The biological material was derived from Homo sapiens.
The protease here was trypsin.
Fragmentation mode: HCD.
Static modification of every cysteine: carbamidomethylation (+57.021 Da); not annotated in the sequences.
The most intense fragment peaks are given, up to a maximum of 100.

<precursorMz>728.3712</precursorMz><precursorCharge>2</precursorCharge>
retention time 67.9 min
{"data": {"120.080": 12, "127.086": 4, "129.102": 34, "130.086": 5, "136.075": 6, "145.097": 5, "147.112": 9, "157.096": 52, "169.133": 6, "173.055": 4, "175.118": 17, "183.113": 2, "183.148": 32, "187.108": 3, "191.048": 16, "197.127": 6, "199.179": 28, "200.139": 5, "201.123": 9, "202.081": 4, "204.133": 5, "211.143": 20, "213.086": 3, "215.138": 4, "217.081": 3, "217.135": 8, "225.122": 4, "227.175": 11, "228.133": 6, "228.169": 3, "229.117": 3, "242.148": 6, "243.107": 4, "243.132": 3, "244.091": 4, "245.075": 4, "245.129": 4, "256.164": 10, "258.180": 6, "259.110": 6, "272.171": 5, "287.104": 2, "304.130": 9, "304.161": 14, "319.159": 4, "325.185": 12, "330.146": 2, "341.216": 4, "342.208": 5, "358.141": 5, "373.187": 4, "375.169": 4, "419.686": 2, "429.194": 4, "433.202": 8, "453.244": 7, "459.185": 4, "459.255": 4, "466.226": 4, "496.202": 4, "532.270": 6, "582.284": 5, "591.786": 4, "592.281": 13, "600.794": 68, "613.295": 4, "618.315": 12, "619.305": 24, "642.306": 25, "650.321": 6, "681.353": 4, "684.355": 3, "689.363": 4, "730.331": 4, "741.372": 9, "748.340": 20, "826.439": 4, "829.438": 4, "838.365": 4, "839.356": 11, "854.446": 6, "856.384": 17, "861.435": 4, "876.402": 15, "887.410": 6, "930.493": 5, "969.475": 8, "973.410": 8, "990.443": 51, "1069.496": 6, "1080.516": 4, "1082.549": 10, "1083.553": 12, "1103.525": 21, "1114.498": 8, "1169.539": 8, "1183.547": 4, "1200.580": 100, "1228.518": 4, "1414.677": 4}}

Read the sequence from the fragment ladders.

For precursor m/z 728.3712 and charge 2+: neutral mass 1454.728 Da.

y ions, from the C-terminus, starting at water plus a proton (19.018):
y1 175.118: +156.100 = R
y2 304.161: +129.043 = E
y3 433.202: +129.041 = E
y4 532.270: +99.068 = V
y5 619.305: +87.035 = S
y6 748.340: +129.035 = E
y7 876.402: +128.062 = Q
y8 990.443: +114.041 = N
y9 1103.525: +113.082 = L/I
y10 1200.580: +97.055 = P
Gap from the last y ion to MH+: 255.16 = tentatively R + V, order unknown

b series, reading in from the N-terminus, initial value a proton (1.007):
b(n) 157.096: +156.089 = tentatively R, or G + V, order unknown
b(n) 256.164: +99.068 = V

What the steps support is {156.089}VPLNQESVEER; they leave the rest open. Mass does not tell L from I, so L stands for either.

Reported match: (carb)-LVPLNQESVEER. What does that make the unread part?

156.089 Da is (carb)-L, whose residues add up to 156.090.
Its calculated mass is 1454.737 Da, and the precursor gives 1454.728.

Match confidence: 99%
Annotation:
* 129.102 = a1
* 157.096 = b1
* 169.133 = VP-CO internal
* 175.118 = y1
* 183.148 = PL-CO internal
* 187.108 = SV internal
* 197.127 = VP internal
* 200.139 = LN-CO internal
* 201.123 = VE-CO internal
* 211.143 = PL internal
* 217.081 = ES internal
* 228.133 = LN internal
* 228.169 = a2
* 229.117 = VE internal
* 243.107 = NQ internal
* 256.164 = b2
* 304.161 = y2
* 325.185 = PLN internal
* 433.202 = y3
* 453.244 = PLNQ internal
* 459.185 = NQES internal
* 532.270 = y4
* 582.284 = PLNQE internal
* 591.786 = y10-H2O 2+
* 592.281 = y10-NH3 2+
* 600.794 = y10 2+
* 619.305 = y5
* 730.331 = y6-H2O
* 748.340 = y6
* 876.402 = y7
* 973.410 = y8-NH3
* 990.443 = y8
* 1103.525 = y9
* 1183.547 = y10-NH3
* 1200.580 = y10